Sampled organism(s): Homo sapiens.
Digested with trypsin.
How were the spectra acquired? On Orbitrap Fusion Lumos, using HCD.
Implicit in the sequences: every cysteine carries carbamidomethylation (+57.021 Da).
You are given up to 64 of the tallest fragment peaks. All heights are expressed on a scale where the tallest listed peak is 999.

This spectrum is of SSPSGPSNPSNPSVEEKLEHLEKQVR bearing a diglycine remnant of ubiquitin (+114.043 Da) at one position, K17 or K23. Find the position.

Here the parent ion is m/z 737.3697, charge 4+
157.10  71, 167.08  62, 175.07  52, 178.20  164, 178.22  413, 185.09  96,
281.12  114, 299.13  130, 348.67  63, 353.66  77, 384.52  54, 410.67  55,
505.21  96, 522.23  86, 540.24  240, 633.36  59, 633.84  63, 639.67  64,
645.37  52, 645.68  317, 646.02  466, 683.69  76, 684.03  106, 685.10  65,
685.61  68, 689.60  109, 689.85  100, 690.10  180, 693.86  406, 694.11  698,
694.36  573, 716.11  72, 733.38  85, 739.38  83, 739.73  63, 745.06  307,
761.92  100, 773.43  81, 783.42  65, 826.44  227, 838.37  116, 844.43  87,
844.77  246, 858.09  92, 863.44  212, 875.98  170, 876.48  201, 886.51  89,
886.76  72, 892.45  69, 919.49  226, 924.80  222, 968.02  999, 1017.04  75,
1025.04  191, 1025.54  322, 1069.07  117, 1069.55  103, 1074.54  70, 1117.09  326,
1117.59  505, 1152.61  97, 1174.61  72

The modification sits at K23, so the peptide is SSPSGPSNPSNPSVEEKLEHLEK[GG]QVR. A fit to y5 at 773.43, y6 at 886.51 and y8 at 1152.61 is obtained with K23 and not with K17.

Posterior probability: 99%
Annotated peaks:
- y15 2+, 968.02
- y24 4+ isotope, 694.11
- y24 4+ 2nd isotope, 694.36
- y18 2+ isotope, 1117.59
- y15 3+ isotope, 646.02
- y24 4+, 693.86
- y18 2+, 1117.09
- y16 2+ isotope, 1025.54
- y15 3+, 645.68
- y18 3+, 745.06
- y21 3+ isotope, 844.77
- PSGPSN internal, 540.24
- y12 2+, 826.44
- y14 2+, 919.49
- b25 3+, 924.80
- y22 3+, 863.44
- y13 2+ isotope, 876.48
- y16 2+, 1025.04
- y13 2+, 875.98
- PSN internal, 299.13
- PSN-H2O internal, 281.12
- y16 3+ isotope, 684.03
- y11 2+, 761.92
- y8, 1152.61
- y6, 886.51
- y21 3+, 844.43
- y5, 773.43
- y16 3+, 683.69
- y23 3+, 892.45
- y9 2+, 633.36
- b2, 175.07